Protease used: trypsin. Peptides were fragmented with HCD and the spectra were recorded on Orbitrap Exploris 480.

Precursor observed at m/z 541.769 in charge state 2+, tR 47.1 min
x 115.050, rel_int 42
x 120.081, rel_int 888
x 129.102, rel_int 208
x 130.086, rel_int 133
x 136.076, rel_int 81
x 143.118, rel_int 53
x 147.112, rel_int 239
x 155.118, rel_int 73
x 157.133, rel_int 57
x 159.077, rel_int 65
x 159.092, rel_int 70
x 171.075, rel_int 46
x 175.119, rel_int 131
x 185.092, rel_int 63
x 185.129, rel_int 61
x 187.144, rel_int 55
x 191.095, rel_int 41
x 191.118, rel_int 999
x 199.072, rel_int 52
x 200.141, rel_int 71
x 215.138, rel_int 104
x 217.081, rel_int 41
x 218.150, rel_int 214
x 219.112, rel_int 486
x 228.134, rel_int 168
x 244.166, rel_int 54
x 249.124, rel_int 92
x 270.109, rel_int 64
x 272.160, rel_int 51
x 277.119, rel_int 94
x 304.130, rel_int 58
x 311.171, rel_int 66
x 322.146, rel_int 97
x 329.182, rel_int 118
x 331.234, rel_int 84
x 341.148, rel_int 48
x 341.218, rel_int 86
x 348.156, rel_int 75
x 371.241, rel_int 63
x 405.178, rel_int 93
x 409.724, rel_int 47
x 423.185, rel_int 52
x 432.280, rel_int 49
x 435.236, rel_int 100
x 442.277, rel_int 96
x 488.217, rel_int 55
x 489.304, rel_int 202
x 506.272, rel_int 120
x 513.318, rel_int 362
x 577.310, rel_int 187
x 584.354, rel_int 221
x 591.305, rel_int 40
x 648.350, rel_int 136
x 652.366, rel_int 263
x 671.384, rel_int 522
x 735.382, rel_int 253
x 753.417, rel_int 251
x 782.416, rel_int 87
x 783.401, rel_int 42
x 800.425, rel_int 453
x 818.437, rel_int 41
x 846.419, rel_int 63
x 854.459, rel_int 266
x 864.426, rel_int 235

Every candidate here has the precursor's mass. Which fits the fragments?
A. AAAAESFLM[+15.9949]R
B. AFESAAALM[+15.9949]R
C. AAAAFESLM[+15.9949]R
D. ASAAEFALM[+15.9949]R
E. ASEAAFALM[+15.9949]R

Answer: B

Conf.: high, 99%
Peaks accounted for: 120.081 = imm. F, 175.119 = y1, 191.118 = a2, 219.112 = b2, 348.156 = b3, 371.241 = y3-64, 435.236 = y3, 442.277 = y4-64, 488.217 = b5-18, 506.272 = y4, 577.310 = y5, 584.354 = y6-64, 648.350 = y6, 671.384 = y7-64, 735.382 = y7, 800.425 = y8-64, 846.419 = y8-18, 864.426 = y8